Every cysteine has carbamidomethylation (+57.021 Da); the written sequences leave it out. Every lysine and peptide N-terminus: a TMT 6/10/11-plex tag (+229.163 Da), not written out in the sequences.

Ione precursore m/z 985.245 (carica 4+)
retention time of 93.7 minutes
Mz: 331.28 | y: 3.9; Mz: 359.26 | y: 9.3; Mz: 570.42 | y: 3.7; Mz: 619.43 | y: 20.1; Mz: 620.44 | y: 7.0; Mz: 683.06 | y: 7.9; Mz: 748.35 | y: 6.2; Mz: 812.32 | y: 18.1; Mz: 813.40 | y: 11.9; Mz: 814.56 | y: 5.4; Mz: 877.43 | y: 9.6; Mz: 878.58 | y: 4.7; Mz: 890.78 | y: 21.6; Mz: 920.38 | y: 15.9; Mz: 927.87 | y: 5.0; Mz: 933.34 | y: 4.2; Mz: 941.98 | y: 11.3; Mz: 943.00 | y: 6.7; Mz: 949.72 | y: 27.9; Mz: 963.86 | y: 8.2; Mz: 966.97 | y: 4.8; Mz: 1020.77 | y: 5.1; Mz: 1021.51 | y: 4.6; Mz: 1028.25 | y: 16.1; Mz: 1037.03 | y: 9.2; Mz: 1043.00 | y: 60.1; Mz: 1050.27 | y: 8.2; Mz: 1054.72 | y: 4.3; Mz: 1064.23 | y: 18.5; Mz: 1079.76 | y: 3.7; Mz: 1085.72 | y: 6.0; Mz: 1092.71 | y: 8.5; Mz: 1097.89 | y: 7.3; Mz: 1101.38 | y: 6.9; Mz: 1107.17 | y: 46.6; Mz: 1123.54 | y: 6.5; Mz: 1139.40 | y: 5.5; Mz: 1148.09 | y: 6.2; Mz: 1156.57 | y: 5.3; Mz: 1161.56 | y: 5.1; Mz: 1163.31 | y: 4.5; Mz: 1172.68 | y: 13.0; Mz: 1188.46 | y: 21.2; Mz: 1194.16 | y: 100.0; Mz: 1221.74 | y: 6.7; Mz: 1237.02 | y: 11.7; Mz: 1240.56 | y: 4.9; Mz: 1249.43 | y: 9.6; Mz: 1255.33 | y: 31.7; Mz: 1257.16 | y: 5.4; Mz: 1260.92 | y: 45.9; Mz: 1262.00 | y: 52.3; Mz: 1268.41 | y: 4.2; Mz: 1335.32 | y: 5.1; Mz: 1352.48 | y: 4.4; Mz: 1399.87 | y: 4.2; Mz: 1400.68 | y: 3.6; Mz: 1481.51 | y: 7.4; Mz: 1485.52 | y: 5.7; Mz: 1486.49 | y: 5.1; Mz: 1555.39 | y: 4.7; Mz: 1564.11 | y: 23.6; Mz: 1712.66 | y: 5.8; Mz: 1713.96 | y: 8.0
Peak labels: 619.43: y5, 748.35: y6 +E, 877.43: y7 +E, 920.38: y13(2+), 1028.25: y15(2+) +SE, 1092.71: y16(2+) +E, 1156.57: y17(2+) +Q, 1335.32: y18(2+) +K, 890.78: y18(3+), 1399.87: y19(2+) +E, 1043.00: y22(3+) +PMV, 1085.72: y23(3+) +E, 359.26: b1 +E, 570.42: b3 +PN, 812.32: b5 +LE, 941.98: b12(2+), 1050.27: b14(2+) +SE, 1064.23: b21(3+), 1172.68: b24(3+) +EPV, 1255.33: b26(3+) +FT, 331.28: a1, 1107.17: b15(2+) or b22(3+), 620.44: y5 M+1, 813.40: b5 M+1, 878.58: y7 M+1
Proposed peptides:
1. EPNLEPMVEKQESENSCNKEEEPVFTR with an M+1 precursor - 40%
2. EPNLEPMVEKQESEN[Deamidated]SCNKEEEPVFTR - 25%
3. EPNLEPMVEKQESENSCN[Deamidated]KEEEPVFTR - 25%
Taxon: Homo sapiens
Precursor neutral mass: 3936.951 Da (M+1 peak)

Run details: Species of origin: Homo sapiens. Conditions of this sample: run type: fraction series; material: hiPSC-derived pancreatic endocrine cells and adult pancreatic islets (mixed in TMT pool); extract: basic pH reversed-phase peptide fraction. Proteins were subjected to digestion with trypsin. Instrument: Orbitrap Fusion (fragmentation by CID). Fragment masses are of low resolution, good to about 0.5 m/z.